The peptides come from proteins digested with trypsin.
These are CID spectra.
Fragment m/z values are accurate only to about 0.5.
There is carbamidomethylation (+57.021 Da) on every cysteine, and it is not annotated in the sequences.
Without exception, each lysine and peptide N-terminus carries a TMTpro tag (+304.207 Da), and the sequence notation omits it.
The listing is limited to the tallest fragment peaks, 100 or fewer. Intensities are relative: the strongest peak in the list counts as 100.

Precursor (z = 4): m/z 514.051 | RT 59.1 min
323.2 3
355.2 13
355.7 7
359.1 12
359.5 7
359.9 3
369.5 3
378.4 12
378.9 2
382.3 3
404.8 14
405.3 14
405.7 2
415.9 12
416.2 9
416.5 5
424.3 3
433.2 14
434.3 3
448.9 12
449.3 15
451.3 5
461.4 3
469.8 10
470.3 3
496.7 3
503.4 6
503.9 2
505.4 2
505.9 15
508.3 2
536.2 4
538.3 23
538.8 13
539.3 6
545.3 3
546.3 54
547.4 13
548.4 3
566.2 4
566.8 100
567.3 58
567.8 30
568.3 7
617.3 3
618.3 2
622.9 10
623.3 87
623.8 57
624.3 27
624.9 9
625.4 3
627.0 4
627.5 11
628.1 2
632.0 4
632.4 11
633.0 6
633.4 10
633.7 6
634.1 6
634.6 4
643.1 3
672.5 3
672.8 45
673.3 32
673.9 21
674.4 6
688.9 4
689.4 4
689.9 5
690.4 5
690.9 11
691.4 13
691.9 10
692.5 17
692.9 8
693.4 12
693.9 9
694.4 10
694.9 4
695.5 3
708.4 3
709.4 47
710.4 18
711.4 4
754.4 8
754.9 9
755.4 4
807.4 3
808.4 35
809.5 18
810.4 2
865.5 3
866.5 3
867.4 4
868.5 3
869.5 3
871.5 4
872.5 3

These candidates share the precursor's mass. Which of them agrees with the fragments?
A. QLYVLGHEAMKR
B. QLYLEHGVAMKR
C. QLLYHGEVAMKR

Answer: A

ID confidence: confident
Peak labels:
a1 or y4++	405.3
b1	433.2
b1 M+1	434.3
y5++	469.8
y6++	538.3
b2	546.3
b2 M+1	547.4
y7++	566.8
b8++	622.9
y8++	623.8
y9++	672.8
b3-H2O	691.4
b3	709.4
b3 M+1	710.4
y10++	754.9
b4	808.4
y4	809.5
y4 M+1	810.4